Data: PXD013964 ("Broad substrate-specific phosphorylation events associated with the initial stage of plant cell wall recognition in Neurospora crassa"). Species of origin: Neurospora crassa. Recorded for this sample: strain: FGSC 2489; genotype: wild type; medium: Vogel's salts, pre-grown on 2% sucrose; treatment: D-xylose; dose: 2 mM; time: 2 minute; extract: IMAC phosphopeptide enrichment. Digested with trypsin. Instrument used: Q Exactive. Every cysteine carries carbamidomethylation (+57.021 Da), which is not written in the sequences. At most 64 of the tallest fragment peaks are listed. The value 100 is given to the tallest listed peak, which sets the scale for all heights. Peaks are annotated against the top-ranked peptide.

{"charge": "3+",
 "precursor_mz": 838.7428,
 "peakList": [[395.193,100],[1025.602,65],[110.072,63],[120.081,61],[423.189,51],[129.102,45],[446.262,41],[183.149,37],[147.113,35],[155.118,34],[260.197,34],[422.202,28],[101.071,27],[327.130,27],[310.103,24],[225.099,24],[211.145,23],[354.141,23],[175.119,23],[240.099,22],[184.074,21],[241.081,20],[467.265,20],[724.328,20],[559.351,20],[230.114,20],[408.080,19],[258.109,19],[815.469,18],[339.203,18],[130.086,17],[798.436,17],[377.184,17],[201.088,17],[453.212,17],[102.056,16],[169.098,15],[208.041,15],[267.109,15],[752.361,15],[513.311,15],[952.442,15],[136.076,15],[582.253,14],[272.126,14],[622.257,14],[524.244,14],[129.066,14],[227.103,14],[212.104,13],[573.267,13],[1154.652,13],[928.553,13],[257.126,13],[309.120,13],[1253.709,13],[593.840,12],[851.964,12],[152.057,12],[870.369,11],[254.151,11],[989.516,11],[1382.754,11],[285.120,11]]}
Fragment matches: 147.113 is y1 +K; 260.197 is y2 +L; 446.262 is y4 +GE; 559.351 is y5 +I; 815.469 is y7 +QQ; 928.553 is y8 +I; 1025.602 is y9 +P; 513.311 is y9^2; 1154.652 is y10 +E; 1253.709 is y11 +V; 1382.754 is y12 +E; 258.109 is b2 +QE; 129.102 is y1-H2O; 130.086 is y1-NH3; 798.436 is y7-NH3; 240.099 is b2-H2O; 241.081 is b2-NH3; 327.130 is b3-H3PO4; 408.080 is b3-NH3; 622.257 is b11-H2O^2; 101.071 is a1; 230.114 is a2; 272.126 is int. AEA; 339.203 is int. PIQ; 354.141 is int. SHE; 453.212 is int. VSHE; 467.265 is int. PIQQ; 102.056 is imm. E; 110.072 is imm. H
Assignment: QES(+79.97)IAEAVSHEVEPIQQIGELK
Confidence: 0.90
Alternatives: QESIAEAVS(+79.97)HEVEPIQQIGELK (confidence 0.05)
Mods: phosphorylation on S3; Matched intensity: 48%; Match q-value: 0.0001; Taxon: Neurospora crassa; Neutral mass: 2513.207 Da; Order taken from the database: Q1-E2, S3-H10, G19-E20